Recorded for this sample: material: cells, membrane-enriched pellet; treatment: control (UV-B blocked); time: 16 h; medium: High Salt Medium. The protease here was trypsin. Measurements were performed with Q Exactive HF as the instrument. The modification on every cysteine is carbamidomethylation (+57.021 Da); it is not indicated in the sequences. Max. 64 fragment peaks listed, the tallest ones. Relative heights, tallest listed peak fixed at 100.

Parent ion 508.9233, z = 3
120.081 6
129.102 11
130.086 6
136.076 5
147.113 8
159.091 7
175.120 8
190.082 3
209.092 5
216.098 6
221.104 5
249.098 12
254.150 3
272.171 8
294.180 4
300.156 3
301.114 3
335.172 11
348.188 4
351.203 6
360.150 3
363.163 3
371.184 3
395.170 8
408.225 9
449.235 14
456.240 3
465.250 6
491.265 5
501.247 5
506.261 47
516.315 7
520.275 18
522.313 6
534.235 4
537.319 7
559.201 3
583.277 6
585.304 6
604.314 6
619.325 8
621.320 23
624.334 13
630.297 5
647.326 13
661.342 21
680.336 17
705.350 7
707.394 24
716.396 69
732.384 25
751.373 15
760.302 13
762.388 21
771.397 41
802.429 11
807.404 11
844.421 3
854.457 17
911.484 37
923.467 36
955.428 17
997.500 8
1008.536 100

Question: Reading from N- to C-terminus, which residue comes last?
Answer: Arginine, R.

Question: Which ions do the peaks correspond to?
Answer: 175.120 y1 | 272.171 y2 | 522.313 y4 | 707.394 y6 | 854.457 y7 | 911.484 y8 | 456.240 y8^2 | 1008.536 y9 | 254.150 VPG internal | 120.081 imm. F

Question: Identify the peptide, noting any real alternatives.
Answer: ASDGSVPGFGQLHPR
Chance of being right: 99%

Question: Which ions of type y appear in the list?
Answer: y1, y2, y4, y6, y7, y8 and y9.

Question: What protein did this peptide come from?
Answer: Protoporphyrinogen oxidase (Ppx1, Q9T0P9), residues 407 to 421.